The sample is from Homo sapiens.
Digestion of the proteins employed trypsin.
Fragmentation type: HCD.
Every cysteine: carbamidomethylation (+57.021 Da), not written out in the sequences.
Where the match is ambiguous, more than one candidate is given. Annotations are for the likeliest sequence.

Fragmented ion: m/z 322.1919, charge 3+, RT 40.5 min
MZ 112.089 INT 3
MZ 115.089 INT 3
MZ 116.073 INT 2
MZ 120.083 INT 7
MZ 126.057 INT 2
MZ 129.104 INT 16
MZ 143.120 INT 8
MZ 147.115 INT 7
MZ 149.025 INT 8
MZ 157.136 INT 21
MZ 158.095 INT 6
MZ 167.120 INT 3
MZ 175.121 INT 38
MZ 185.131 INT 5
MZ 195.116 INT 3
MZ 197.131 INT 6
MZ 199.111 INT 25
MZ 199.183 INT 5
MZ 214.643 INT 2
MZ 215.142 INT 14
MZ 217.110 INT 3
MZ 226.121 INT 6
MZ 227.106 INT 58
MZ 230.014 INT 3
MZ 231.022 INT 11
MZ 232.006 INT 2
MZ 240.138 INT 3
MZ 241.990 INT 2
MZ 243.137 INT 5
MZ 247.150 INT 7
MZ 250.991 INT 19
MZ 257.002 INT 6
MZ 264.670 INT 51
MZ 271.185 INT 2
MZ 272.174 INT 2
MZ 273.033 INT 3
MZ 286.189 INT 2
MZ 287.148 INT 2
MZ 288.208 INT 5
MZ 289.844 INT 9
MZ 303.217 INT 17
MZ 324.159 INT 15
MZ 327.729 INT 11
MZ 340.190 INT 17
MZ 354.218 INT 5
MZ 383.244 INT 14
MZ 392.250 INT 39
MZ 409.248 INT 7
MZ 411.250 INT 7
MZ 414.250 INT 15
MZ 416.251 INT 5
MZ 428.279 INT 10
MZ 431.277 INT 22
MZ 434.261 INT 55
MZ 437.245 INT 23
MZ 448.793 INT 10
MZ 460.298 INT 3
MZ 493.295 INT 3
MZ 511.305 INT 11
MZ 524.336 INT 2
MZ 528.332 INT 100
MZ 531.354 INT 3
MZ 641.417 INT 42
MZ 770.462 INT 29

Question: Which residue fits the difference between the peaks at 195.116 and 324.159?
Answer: Observed 129.043, residue mass 129.043, matched to glutamate (E).

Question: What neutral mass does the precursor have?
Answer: It is 963.554 Da, since (m/z − 1.00728) × 3 gives that value.

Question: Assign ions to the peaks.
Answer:
175.121: y1 +R
303.217: y2 +K
431.277: y3 +Q
528.332: y4 +P
264.670: y4²⁺
641.417: y5 +L
770.462: y6 +E
434.261: y7²⁺ +P
289.844: y7³⁺
195.116: b2 +PP
324.159: b3 +E
437.245: b4 +L
158.095: y1-NH3
286.189: y2-NH3
414.250: y3-NH3
511.305: y4-NH3
167.120: a2
409.248: a4
199.111: int PE-CO
215.142: int EL-CO
226.121: int PQ
227.106: int PE
243.137: int EL
340.190: int PEL
354.218: int PQK
112.089: imm. R-NH3

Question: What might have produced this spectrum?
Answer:
  PPELPQKR	probable